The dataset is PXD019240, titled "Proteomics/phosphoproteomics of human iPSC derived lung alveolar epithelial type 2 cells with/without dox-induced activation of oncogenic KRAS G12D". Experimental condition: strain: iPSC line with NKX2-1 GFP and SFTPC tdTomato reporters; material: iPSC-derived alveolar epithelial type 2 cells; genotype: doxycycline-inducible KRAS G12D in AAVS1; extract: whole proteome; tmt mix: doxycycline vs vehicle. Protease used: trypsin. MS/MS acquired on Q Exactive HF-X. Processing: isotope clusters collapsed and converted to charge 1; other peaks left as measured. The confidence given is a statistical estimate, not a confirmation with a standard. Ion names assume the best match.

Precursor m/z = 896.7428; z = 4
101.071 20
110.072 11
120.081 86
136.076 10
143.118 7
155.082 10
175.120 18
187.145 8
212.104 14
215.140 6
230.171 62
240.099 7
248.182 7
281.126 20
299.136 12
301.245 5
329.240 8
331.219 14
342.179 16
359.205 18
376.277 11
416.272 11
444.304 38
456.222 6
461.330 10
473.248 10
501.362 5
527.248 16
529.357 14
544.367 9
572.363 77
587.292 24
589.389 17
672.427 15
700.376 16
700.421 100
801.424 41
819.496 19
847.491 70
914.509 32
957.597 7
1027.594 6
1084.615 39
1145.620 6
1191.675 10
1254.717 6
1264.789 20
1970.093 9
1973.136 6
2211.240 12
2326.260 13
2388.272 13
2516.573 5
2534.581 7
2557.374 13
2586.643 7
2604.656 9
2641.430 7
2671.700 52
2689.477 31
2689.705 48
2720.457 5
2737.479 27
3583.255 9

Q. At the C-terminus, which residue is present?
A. Arginine, symbol R.

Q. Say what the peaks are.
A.
  175.12 y1 +R
  359.21 y3 +PS
  473.25 y4 +N
  587.29 y5 +N
  700.38 y6 +L
  801.42 y7 +T
  914.51 y8 +L
  1027.59 y9 +I
  1084.62 y10 +G
  1254.72 y12 +GI
  1970.09 y16
  2211.24 y18 +LQ
  2326.26 y19 +D
  2737.48 y24
  331.22 b1 +(+229.16)-T
  444.30 b2 +L
  572.36 b3 +Q
  700.42 b4 +Q
  847.49 b5 +F
  1145.62 b9
  2557.37 b20
  342.18 y3-17
  456.22 y4-17
  2720.46 y24-17
  544.37 a3
  672.43 a4
  819.50 a5
  155.08 int(PG)
  187.15 int(LT-28)
  212.10 int(NP)
  215.14 int(LT)
  281.13 int(NPS-18)
  299.14 int(NPS)
  527.25 int(PGGSID)
  101.07 imm Q
  120.08 imm F
  230.17 cleaved tag

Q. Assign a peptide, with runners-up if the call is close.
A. (+229.16)-TLQQFPGGSIDLQK(+229.16)EDNGIGILTLNNPSR
Conf.: firm, 99%
Competing matches: n/a